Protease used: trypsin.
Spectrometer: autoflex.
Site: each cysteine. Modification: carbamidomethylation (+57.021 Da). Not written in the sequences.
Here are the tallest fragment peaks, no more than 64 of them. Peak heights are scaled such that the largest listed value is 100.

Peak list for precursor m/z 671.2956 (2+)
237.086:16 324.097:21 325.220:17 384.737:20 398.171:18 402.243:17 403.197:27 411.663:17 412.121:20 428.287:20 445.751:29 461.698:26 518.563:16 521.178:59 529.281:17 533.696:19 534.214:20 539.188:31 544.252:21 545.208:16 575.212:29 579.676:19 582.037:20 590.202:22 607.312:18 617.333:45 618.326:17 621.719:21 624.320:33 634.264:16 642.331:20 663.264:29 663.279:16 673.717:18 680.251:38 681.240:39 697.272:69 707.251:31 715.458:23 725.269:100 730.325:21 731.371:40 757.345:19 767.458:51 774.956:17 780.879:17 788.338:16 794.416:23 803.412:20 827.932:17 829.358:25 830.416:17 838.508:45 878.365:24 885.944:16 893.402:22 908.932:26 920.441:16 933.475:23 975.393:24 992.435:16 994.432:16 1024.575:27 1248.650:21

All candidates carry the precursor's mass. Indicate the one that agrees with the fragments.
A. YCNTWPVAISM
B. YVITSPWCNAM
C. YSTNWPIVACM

YCNTWPVAISM, option A. Matched b and y ions per candidate: 7 for A, 1 for B and 0 for C.

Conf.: firm
Fragment annotation: y2 +SM = 237.086, y6 = 617.333, y7 +W = 803.412, b2 +YC = 324.097, b4 +NT = 539.188, b5 +W = 725.269, b8 +PVA = 992.435, y4-H2O = 403.197, b4-H2O = 521.178, b5-H2O = 707.251, b8-NH3 = 975.393, a5 = 697.272